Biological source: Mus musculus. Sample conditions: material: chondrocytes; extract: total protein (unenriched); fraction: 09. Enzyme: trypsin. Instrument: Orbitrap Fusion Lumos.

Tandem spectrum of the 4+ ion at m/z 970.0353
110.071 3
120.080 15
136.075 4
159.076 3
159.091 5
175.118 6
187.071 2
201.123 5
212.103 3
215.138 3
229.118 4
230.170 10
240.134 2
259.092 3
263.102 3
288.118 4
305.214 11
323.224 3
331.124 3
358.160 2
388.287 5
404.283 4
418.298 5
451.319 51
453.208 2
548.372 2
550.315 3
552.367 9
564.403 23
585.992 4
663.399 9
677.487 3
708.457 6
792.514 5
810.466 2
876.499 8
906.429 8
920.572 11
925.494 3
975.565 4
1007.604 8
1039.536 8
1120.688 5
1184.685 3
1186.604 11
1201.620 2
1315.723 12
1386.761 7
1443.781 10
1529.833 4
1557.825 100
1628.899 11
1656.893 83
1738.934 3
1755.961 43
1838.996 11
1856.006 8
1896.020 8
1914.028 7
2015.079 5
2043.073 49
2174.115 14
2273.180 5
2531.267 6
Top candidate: [TMTpro]-RFPQHTIMAGNVVTGEMVEELILSGADIIK[TMTpro]
Chance of being right: 99%
Alternatives: -
Molecular formula: C160[13C]14H288N40[15N]4O50S2
Protein's organism: Mus musculus
Precursor neutral mass: 3876.112 Da
Ion assignments: 110.071 imm H; 120.080 imm F; 159.076 internal TG; 187.071 internal GE; 201.123 internal VT; 215.138 internal TI; 229.118 internal VE; 259.092 internal EE; 288.118 internal TGE; 305.214 whole tag; 331.124 internal SGAD; 358.160 internal VEE; 451.319 y1; 564.403 y2; 585.992 b13 3+; 677.487 y3; 792.514 y4; 920.572 y6; 1007.604 y7; 1120.688 y8; 1184.685 b7; 1201.620 b19 2+; 1315.723 b8; 1386.761 b9; 1443.781 b10; 1529.833 a11; 1557.825 b11; 1628.899 a12; 1656.893 b12; 1738.934 b13-NH3; 1755.961 b13; 1838.996 b14-H2O; 1896.020 b15-H2O; 1914.028 b15; 2015.079 a16; 2043.073 b16; 2174.115 b17; 2273.180 b18; 2531.267 b20